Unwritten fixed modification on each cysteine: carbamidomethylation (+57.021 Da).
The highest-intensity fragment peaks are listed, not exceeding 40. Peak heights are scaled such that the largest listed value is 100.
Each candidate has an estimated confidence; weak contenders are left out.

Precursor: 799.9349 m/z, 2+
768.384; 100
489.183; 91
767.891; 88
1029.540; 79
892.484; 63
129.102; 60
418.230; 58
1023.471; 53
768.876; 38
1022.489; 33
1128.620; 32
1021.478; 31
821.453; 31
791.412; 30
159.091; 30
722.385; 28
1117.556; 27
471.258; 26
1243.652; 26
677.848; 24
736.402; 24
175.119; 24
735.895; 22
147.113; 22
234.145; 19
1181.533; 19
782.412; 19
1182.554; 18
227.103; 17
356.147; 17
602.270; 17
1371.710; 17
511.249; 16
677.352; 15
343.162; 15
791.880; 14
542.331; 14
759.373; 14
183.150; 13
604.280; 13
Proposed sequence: KVQDVHAVEISAFR
ID confidence: 99%
Chemical formula: C71H115N21O21
Theoretical neutral mass: 1597.8576 Da
Precursor mass error: -1.5 ppm
Neutral mass: 1597.855 Da
Labelled peaks:
768.384; 100 <n/a>
489.183; 91 <n/a>
767.891; 88 <n/a>
1029.540; 79 <y9>
892.484; 63 <y8>
129.102; 60 <n/a>
418.230; 58 <n/a>
1023.471; 53 <n/a>
768.876; 38 <n/a>
1022.489; 33 <n/a>
1128.620; 32 <y10>
1021.478; 31 <n/a>
821.453; 31 <y7>
791.412; 30 <precursor-NH3^2+>
159.091; 30 <n/a>
722.385; 28 <y6>
1117.556; 27 <n/a>
471.258; 26 <b4>
1243.652; 26 <y11>
677.848; 24 <y12-NH3^2+>
736.402; 24 <y13^2+ M+1>
175.119; 24 <y1>
735.895; 22 <y13^2+>
147.113; 22 <n/a>
234.145; 19 <n/a>
1181.533; 19 <n/a>
782.412; 19 <n/a>
1182.554; 18 <n/a>
227.103; 17 <n/a>
356.147; 17 <n/a>
602.270; 17 <n/a>
1371.710; 17 <y12>
511.249; 16 <n/a>
677.352; 15 <y12-H2O^2+>
343.162; 15 <internal VQD>
791.880; 14 <n/a>
542.331; 14 <n/a>
759.373; 14 <n/a>
183.150; 13 <n/a>
604.280; 13 <n/a>

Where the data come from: Sample conditions: run type: standard. MS/MS fragmentation: HCD. Source: synthetic peptides.